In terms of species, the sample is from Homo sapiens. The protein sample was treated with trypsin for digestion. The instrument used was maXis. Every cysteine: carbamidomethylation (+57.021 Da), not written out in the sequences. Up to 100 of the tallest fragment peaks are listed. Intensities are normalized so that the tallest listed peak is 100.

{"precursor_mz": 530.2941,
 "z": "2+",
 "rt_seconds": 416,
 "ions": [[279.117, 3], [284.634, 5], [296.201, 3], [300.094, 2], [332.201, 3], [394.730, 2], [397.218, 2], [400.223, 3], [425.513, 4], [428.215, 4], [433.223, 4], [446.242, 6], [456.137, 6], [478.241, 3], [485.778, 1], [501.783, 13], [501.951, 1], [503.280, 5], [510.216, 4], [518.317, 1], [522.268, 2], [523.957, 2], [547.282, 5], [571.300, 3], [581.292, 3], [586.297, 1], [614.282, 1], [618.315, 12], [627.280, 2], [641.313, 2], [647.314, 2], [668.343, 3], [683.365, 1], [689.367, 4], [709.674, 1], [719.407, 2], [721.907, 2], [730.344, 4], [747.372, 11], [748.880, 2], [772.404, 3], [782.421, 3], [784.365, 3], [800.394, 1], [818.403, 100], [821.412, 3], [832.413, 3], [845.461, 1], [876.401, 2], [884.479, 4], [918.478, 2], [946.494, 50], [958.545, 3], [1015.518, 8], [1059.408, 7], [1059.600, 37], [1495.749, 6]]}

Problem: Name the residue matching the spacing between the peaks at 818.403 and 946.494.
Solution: The match is lysine (K): gap 128.091, residue mass 128.095.

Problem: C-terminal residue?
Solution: R (arginine).

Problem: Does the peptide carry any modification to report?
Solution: No modification to report.

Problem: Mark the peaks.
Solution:
  296.201 b3-NH3
  446.242 y4
  547.282 y5
  618.315 y6
  730.344 y7-NH3
  747.372 y7
  800.394 y8-H2O
  818.403 y8
  946.494 y9

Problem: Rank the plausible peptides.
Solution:
1) LKAEATEAAR, 99%

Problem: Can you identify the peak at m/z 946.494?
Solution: It is y9 at m/z 946.494: the last 9 residues (KAEATEAAR), charge 1+.

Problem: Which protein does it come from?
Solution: Plectin (PLEC, Q15149), residues 2349 to 2358.